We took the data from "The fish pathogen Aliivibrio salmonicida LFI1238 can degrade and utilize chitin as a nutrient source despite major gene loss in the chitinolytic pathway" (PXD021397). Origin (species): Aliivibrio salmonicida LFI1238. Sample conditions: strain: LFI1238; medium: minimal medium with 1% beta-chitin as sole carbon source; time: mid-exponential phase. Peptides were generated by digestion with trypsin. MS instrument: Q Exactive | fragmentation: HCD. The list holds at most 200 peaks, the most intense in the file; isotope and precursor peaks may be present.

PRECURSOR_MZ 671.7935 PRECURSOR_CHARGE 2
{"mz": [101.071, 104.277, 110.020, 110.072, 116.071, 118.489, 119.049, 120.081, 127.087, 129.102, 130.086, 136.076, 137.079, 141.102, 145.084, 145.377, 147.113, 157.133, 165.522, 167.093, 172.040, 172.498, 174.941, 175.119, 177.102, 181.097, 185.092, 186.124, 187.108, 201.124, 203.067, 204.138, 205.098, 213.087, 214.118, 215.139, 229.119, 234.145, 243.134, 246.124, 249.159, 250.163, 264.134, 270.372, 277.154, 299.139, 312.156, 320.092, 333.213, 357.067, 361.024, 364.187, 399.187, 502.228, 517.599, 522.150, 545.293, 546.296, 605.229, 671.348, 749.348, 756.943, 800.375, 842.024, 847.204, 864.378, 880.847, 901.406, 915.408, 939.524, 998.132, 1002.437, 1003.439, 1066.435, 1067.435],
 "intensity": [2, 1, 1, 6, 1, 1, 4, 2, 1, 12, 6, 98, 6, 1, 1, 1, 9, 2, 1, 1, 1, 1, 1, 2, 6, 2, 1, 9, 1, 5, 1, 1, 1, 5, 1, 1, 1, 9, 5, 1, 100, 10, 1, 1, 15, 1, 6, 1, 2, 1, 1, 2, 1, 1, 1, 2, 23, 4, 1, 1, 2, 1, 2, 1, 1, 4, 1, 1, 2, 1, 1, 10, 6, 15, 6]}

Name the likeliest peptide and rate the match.
- YISDDGM[Oxidation]PDVSK [high, 99%]

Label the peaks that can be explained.
  129.10 y1-18
  130.09 y1-17
  136.08 imm(Y)
  137.08 imm(Y) M+1
  147.11 y1
  185.09 int PD-28
  187.11 int VS
  201.12 int IS
  203.07 int SD
  213.09 int PD
  234.15 y2
  249.16 a2
  250.16 a2 M+1
  277.15 b2
  312.16 int PDV
  320.09 int DGM[Oxidation]
  333.21 y3
  364.19 b3
  399.19 int PDVS
  545.29 y5
  546.30 y5 M+1
  749.35 y7
  800.38 y8-64
  864.38 y8
  915.41 y9-64
  1002.44 y10-64
  1003.44 y10-64 M+1
  1066.44 y10
  1067.44 y10 M+1

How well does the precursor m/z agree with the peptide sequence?
Using the theoretical m/z of 671.7952, one obtains an error of -2.5 ppm.

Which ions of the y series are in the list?
y1, y2, y3, y5, y7, y8 and y10.

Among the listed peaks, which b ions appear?
b2 and b3.